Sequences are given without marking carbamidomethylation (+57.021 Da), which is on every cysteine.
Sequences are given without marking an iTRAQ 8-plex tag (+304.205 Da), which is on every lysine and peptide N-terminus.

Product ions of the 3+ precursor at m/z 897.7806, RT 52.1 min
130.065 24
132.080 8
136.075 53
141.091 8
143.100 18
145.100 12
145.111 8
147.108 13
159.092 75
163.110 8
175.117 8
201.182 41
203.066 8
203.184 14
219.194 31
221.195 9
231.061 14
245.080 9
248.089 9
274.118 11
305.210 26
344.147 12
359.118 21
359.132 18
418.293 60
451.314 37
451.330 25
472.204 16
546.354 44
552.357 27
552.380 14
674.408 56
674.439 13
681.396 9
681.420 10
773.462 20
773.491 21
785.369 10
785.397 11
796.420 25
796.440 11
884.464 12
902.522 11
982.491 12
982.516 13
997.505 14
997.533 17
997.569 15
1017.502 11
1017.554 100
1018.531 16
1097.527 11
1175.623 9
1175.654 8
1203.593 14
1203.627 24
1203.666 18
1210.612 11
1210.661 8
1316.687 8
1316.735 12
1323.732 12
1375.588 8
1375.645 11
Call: LQQVEDWLYDDGEDETK (99%)
Modified residues: only the fixed ones | Formula: C104[13C]14H179N27[15N]2O42 | Theoretical neutral mass: 2690.3173 Da | Error: +1.0 ppm | Source protein: Uncharacterized protein (Ahy_A09g046565, A0A445BQ62) | Measured neutral mass: 2690.320 Da
Assignments: 451.314 y(1); 552.357 y(2); 681.420 y(3); 796.440 y(4); 982.491 y(6); 1097.527 y(7); 418.293 b(1); 546.354 b(2); 674.408 b(3); 773.491 b(4); 902.522 b(5); 1017.554 b(6); 1203.627 b(7); 1316.735 b(8); 203.066 internal DD-CO; 231.061 internal DD; 344.147 internal VED; 472.204 internal QVED; 136.075 imm Y; 159.092 imm W; 305.210 intact tag

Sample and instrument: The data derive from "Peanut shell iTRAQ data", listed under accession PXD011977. Organism of origin: Arachis hypogaea. Sample conditions: run type: fraction series; material: shell; extract: high-pH reversed-phase peptide fraction; itraq channels: mixed treatment conditions. Digestion was done with trypsin. Instrument used: TripleTOF 5600.